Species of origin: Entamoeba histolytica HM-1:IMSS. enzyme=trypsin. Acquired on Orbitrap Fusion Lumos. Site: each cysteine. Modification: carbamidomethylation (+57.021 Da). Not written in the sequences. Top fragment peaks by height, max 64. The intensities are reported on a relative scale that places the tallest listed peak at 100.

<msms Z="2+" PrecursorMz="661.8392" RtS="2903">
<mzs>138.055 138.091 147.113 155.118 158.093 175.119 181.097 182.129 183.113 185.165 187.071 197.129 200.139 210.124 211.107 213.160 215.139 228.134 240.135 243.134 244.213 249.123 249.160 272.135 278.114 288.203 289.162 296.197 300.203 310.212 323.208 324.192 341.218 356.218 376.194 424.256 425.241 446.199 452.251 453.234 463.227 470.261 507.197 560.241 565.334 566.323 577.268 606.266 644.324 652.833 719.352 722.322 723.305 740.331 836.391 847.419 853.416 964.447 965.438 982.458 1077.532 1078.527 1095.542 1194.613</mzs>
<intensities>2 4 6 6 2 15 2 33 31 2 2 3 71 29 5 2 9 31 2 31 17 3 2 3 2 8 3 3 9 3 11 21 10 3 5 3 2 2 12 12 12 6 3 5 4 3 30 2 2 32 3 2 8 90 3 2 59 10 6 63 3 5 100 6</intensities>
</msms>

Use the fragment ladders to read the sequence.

The precursor at m/z 661.8392 with charge 2+ has a neutral mass of 1321.664 Da.

Reading the y ions from the C-terminus, with water plus a proton (19.018) as the start:
y1 175.119: +156.101 = R
y2 289.162: +114.043 = N
y3 376.194: +87.032 = S
y4 463.227: +87.033 = S
y5 577.268: +114.041 = N
y6 740.331: +163.063 = Y
y7 853.416: +113.085 = L/I
y8 982.458: +129.042 = E
y9 1095.542: +113.084 = L/I
y10 1194.613: +99.071 = V
Mass difference, last y ion to MH+: 128.06 = Q

For the b series, read from the N-terminus and start from a proton (1.007):
b2 228.134: +227.127 = tentatively A + R, or L/I + N, or Q + V, order unknown
b3 341.218: +113.084 = L/I
b4 470.261: +129.043 = E

The peptide comes out as QVLEIYNSSNR, calculated mass 1321.663 Da. Caveat: nothing in these steps tells L from I.

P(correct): 99%
Ions assigned: 158.09 y1-NH3; 175.12 y1; 185.17 internal VL-CO; 200.14 a2; 210.12 b2-H2O; 211.11 b2-NH3; 213.16 internal VL; 215.14 internal LE-CO; 228.13 b2; 243.13 internal LE; 272.14 y2-NH3; 278.11 internal YN; 289.16 y2; 323.21 b3-H2O; 324.19 b3-NH3; 341.22 b3; 356.22 internal LEI; 376.19 y3; 446.20 y4-NH3; 452.25 b4-H2O; 453.23 b4-NH3; 463.23 y4; 470.26 b4; 560.24 y5-NH3; 565.33 b5-H2O; 566.32 b5-NH3; 577.27 y5; 652.83 precursor-H2O^2; 722.32 y6-H2O; 723.31 y6-NH3; 740.33 y6; 836.39 y7-NH3; 853.42 y7; 964.45 y8-H2O; 965.44 y8-NH3; 982.46 y8; 1077.53 y9-H2O; 1095.54 y9; 1194.61 y10